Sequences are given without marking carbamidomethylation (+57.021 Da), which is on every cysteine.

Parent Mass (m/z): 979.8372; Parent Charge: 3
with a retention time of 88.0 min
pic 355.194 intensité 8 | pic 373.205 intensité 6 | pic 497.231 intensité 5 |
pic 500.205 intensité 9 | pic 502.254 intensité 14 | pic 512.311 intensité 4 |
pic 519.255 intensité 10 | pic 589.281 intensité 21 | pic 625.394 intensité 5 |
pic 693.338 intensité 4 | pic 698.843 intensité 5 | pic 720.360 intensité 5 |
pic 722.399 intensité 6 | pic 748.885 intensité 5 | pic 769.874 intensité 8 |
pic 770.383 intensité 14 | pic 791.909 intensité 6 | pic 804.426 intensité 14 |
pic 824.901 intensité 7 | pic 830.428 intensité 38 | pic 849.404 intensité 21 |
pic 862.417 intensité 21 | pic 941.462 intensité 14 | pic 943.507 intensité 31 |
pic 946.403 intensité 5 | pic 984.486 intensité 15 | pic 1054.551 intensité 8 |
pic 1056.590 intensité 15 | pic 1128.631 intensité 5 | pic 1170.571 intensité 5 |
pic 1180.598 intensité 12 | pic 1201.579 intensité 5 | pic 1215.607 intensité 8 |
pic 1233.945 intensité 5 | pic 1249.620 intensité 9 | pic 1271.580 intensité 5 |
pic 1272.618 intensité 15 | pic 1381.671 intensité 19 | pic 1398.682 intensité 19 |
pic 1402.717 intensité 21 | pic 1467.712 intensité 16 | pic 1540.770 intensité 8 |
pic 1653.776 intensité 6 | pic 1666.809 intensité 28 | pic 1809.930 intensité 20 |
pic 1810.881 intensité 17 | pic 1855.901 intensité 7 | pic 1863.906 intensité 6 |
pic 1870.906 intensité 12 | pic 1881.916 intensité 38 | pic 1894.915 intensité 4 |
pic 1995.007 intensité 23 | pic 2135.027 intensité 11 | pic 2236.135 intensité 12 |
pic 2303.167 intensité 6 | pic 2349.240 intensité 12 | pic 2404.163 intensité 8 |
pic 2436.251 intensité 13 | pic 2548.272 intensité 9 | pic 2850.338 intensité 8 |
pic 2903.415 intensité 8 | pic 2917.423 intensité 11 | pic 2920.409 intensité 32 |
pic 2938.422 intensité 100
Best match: VIIHENYDPVSLDSDLALIQLSEEPK
Probability: 90%
Mods: none
Precursor mass error: -4.1 ppm
Share of listed intensity explained: 40%
Bond coverage: 11 of 25
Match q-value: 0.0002
Precursor neutral mass: 2936.490 Da
What each peak is:
pic 355.194 intensité 8 y3-H2O | pic 373.205 intensité 6 y3 | pic 497.231 intensité 5 unknown |
pic 500.205 intensité 9 unknown | pic 502.254 intensité 14 y4 | pic 512.311 intensité 4 unknown |
pic 519.255 intensité 10 unknown | pic 589.281 intensité 21 y5 | pic 625.394 intensité 5 unknown |
pic 693.338 intensité 4 unknown | pic 698.843 intensité 5 unknown | pic 720.360 intensité 5 unknown |
pic 722.399 intensité 6 unknown | pic 748.885 intensité 5 unknown | pic 769.874 intensité 8 unknown |
pic 770.383 intensité 14 unknown | pic 791.909 intensité 6 unknown | pic 804.426 intensité 14 unknown |
pic 824.901 intensité 7 unknown | pic 830.428 intensité 38 y7 | pic 849.404 intensité 21 b15^2 |
pic 862.417 intensité 21 unknown | pic 941.462 intensité 14 b17^2 | pic 943.507 intensité 31 y8 |
pic 946.403 intensité 5 unknown | pic 984.486 intensité 15 b8 | pic 1054.551 intensité 8 b19^2 |
pic 1056.590 intensité 15 y9 | pic 1128.631 intensité 5 unknown | pic 1170.571 intensité 5 unknown |
pic 1180.598 intensité 12 b10 | pic 1201.579 intensité 5 unknown | pic 1215.607 intensité 8 unknown |
pic 1233.945 intensité 5 unknown | pic 1249.620 intensité 9 b11-H2O | pic 1271.580 intensité 5 unknown |
pic 1272.618 intensité 15 unknown | pic 1381.671 intensité 19 unknown | pic 1398.682 intensité 19 unknown |
pic 1402.717 intensité 21 unknown | pic 1467.712 intensité 16 unknown | pic 1540.770 intensité 8 y14-NH3 |
pic 1653.776 intensité 6 unknown | pic 1666.809 intensité 28 unknown | pic 1809.930 intensité 20 unknown |
pic 1810.881 intensité 17 b16 | pic 1855.901 intensité 7 unknown | pic 1863.906 intensité 6 b17-H2O |
pic 1870.906 intensité 12 unknown | pic 1881.916 intensité 38 b17 | pic 1894.915 intensité 4 unknown |
pic 1995.007 intensité 23 b18 | pic 2135.027 intensité 11 unknown | pic 2236.135 intensité 12 b20 |
pic 2303.167 intensité 6 unknown | pic 2349.240 intensité 12 b21 | pic 2404.163 intensité 8 unknown |
pic 2436.251 intensité 13 b22 | pic 2548.272 intensité 9 b23-NH3 | pic 2850.338 intensité 8 unknown |
pic 2903.415 intensité 8 unknown | pic 2917.423 intensité 11 unknown | pic 2920.409 intensité 32 unknown |
pic 2938.422 intensité 100 unknown

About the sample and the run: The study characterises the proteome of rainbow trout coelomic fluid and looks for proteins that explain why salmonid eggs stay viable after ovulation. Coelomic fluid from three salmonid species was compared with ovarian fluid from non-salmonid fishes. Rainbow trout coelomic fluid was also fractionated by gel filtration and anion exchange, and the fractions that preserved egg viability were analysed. For digestion, trypsin was used. Note that the instrument was timsTOF Pro.